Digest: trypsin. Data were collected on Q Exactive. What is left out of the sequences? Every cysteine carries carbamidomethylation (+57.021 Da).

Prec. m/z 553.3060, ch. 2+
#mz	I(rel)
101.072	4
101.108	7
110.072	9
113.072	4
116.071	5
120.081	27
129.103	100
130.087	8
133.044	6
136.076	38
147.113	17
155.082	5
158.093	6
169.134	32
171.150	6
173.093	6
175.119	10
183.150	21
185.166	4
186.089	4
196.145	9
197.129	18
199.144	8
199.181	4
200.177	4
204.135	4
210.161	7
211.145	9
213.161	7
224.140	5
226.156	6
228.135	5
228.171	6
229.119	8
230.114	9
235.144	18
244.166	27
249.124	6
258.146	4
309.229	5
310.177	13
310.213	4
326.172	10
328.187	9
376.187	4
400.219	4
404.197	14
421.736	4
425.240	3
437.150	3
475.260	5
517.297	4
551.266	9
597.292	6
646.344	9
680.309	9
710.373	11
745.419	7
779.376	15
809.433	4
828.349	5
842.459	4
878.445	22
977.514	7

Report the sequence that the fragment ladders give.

Taking the precursor at m/z 553.3060 with its charge of 2+, we get a neutral mass of 1104.597 Da.

y series (read from the C-terminus; start 19.018, water plus a proton):
y1 147.113: +128.095 = K
y2 244.166: +97.053 = P
y3 404.197: +160.031 = C(+57.02)
y4 551.266: +147.069 = F
y5 680.309: +129.043 = E
y6 779.376: +99.067 = V
y7 878.445: +99.069 = V
y8 977.514: +99.069 = V
Final y -> MH+: 128.09 = K

matched_peptide = KVVVEFCPK; calculated_mass = 1104.600 Da.

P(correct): 0.99
Annotation: y1 = 147.113; y2 = 244.166; y3 = 404.197; y4 = 551.266; y5 = 680.309; y6 = 779.376; y7 = 878.445; y8 = 977.514; b2 = 228.171; y1-H2O = 129.103; y1-NH3 = 130.087; y2-H2O = 226.156; b2-H2O = 210.161; b2-NH3 = 211.145; b3-H2O = 309.229; b3-NH3 = 310.213; a1 = 101.108; a2 = 200.177; int(VVE-H2O) = 310.177; int(VVE) = 328.187; int(VEF) = 376.187; int(EFC) = 437.150; immonium F = 120.081; immonium C(cam) = 133.044